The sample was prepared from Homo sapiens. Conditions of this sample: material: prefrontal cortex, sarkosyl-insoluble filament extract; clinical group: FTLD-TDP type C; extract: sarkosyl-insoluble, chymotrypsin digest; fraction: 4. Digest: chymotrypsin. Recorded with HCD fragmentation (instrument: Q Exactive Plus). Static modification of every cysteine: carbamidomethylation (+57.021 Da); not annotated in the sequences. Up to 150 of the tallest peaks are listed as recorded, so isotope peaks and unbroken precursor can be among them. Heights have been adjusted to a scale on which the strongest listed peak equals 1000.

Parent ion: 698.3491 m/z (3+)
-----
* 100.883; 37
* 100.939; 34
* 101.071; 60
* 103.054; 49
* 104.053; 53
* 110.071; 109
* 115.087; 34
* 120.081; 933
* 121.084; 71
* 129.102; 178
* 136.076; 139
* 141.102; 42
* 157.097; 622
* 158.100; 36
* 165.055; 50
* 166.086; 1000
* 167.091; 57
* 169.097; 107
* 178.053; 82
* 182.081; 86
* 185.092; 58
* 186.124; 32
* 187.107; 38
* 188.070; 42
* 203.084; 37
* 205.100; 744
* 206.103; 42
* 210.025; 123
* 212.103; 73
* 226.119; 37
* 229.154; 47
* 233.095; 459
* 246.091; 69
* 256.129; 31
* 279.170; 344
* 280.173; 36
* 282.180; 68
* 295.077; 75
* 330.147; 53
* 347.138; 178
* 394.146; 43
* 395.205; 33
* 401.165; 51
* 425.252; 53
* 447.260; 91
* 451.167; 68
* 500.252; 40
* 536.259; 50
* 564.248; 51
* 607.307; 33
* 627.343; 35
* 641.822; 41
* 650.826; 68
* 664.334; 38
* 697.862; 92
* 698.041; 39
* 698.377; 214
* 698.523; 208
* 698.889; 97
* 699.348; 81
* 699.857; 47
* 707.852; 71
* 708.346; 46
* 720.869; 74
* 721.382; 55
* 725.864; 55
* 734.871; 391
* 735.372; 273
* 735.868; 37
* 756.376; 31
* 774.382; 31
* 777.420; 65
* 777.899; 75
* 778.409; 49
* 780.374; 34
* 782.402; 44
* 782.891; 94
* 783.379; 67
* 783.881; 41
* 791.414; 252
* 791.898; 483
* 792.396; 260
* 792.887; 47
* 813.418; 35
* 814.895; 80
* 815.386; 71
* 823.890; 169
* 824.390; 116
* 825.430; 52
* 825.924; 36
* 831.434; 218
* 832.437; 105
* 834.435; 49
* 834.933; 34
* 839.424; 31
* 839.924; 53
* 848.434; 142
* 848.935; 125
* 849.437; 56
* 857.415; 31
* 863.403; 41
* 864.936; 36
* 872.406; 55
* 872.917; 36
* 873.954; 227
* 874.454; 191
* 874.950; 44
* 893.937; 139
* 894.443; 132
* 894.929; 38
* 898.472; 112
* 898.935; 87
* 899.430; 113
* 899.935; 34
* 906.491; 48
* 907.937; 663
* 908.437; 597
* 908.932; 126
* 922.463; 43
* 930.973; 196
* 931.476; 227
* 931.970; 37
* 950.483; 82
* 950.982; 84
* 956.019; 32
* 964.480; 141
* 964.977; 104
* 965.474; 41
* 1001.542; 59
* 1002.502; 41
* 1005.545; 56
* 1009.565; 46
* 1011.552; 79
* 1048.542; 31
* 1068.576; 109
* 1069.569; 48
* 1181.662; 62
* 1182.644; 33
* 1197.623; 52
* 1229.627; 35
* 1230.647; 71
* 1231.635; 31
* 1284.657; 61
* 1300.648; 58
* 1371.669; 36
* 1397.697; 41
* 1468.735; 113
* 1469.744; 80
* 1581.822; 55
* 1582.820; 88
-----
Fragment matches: 104.053 [imm(M)], 120.081 [imm(F)], 121.084 [imm(F) M+1], 141.102 [internal PA-CO], 157.097 [internal PS-CO], 158.100 [internal PS-CO M+1], 166.086 [y1], 167.091 [y1 M+1], 169.097 [internal PA], 185.092 [internal PS], 205.100 [a2], 206.103 [a2 M+1], 212.103 [internal NP], 233.095 [b2], 246.091 [internal MN], 256.129 [internal SPA], 279.170 [y2], 280.173 [y2 M+1], 282.180 [internal PAL], 347.138 [b3], 401.165 [internal PSSE], 447.260 [y4], 777.420 [y8], 780.374 [b15 2+], 815.386 [b16-NH3 2+], 823.890 [b16 2+], 824.390 [b16 2+ M+1], 825.430 [y16 2+], 825.924 [y16 2+ M+1], 873.954 [y17 2+], 874.454 [y17 2+ M+1], 874.950 [y17 2+ M+2], 898.935 [b18-H2O 2+], 899.430 [b18-NH3 2+], 899.935 [b18-NH3 2+ M+1], 907.937 [b18 2+], 908.437 [b18 2+ M+1], 908.932 [b18 2+ M+2], 922.463 [y18-NH3 2+], 930.973 [y18 2+], 931.476 [y18 2+ M+1], 931.970 [y18 2+ M+2], 964.480 [b19 2+], 964.977 [b19 2+ M+1], 965.474 [b19 2+ M+2], 1048.542 [y10]
Proposed sequence: TMNPSSEGLKDRAATSPALF
ID confidence: very likely, 90%
Modified residues: none; Calculated monoisotopic mass: 2092.0259 Da; Matched intensity: 51%; Cleavages seen: 9 of 19; Source protein: Cytoplasmic dynein 1 heavy chain 1 (DYNC1H1, Q14204)